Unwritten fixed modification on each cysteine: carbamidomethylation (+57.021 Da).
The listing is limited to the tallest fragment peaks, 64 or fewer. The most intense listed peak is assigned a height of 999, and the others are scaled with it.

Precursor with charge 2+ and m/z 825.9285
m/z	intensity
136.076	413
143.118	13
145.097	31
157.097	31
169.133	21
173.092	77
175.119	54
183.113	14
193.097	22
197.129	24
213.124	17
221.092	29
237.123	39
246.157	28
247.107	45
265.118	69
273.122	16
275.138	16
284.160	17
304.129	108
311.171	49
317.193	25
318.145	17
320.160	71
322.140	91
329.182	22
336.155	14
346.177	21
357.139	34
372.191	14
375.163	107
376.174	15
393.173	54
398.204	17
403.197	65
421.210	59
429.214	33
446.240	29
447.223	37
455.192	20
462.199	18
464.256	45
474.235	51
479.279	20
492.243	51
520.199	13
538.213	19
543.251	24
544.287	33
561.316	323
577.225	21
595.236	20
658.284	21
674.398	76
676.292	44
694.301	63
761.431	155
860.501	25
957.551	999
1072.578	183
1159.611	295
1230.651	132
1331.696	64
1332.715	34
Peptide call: VGYTASDPVSLPFAAR (prob. 0.99)
Modifications: none; Calculated monoisotopic mass: 1649.8413 Da; Bond coverage: 13 of 15; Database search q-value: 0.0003; Species: Chlamydomonas reinhardtii; Measured neutral mass: 1649.842 Da; Order not shown by the fragments: V1-G2, P12-F13
Labelled peaks:
ion	m/z
immonium Y	136.076
internal-TA-CO	145.097
b2+	157.097
internal-PV-CO	169.133
internal-TA	173.092
y1+	175.119
internal-GY-CO	193.097
internal-PV	197.129
internal-GY	221.092
internal-YT-CO	237.123
y2+	246.157
internal-YT-H2O	247.107
internal-YT	265.118
internal-PVS	284.160
internal-GYT-H2O	304.129
y3+	317.193
internal-YTA-H2O	318.145
b3+	320.160
internal-GYT	322.140
internal-YTA	336.155
b4-H2O+	403.197
b4+	421.210
b5-H2O+	474.235
y9++	479.279
b5+	492.243
y5-NH3+	544.287
y5+	561.316
y6+	674.398
b7-H2O+	676.292
b7+	694.301
y7+	761.431
y8+	860.501
y9+	957.551
y10+	1072.578
y11+	1159.611
y12+	1230.651
y13+	1331.696

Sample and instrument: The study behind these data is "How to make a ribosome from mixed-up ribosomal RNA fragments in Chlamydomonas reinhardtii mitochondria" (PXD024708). Organism(s): Chlamydomonas reinhardtii. The proteins underwent trypsin digestion. Instrument for these spectra: Q Exactive.